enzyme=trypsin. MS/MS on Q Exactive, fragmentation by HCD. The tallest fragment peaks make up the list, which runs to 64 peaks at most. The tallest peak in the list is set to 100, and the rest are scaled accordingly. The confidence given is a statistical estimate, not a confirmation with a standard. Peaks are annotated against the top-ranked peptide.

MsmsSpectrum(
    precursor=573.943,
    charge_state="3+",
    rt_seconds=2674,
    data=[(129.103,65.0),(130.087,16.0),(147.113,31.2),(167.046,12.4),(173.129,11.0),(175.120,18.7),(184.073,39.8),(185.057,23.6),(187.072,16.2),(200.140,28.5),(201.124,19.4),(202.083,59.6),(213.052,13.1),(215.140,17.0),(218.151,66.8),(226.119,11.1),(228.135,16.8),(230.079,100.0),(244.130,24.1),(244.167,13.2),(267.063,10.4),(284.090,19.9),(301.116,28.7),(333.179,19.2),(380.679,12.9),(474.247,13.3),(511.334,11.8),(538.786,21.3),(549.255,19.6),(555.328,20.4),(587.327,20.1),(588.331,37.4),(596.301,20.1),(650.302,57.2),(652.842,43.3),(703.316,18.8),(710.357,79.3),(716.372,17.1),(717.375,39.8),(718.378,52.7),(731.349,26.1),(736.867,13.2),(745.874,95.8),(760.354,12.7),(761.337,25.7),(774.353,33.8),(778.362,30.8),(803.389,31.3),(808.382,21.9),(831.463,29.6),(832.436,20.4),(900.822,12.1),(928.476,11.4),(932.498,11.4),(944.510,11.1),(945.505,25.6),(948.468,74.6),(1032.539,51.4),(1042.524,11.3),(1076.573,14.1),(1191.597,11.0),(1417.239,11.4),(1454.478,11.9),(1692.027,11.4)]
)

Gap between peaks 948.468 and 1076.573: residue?
They sit 128.105 apart, and that matches lysine (K) (residue mass 128.095).

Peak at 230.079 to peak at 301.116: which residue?
The observed gap, 71.037, agrees with the residue mass of alanine (A), 71.037.

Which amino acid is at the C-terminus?
K (lysine).

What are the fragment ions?
y1 = 147.113 | y2 = 218.151 | y3 = 333.179 | y5 = 549.255 | y6 = 650.302 | y7 = 778.362 | y9 = 948.468 | y10 = 1076.573 | y10++ = 538.786 | y11 = 1191.597 | y11++ = 596.301 | y12++ = 652.842 | y13++ = 710.357 | y14++ = 745.874 | y15++ = 803.389 | b2 = 230.079 | b3 = 301.116 | y1-H2O = 129.103 | y1-NH3 = 130.087 | y2-H2O = 200.140 | y2-NH3 = 201.124 | y7-H2O = 760.354 | y7-NH3 = 761.337 | y7-H2O++ = 380.679 | y14-H2O++ = 736.867 | b2-NH3 = 213.052 | b3-NH3 = 284.090 | a2 = 202.083 | internal-DA = 187.072 | internal-DK = 244.130

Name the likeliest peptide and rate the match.
NDADLDKGIQTSEDAK - 99%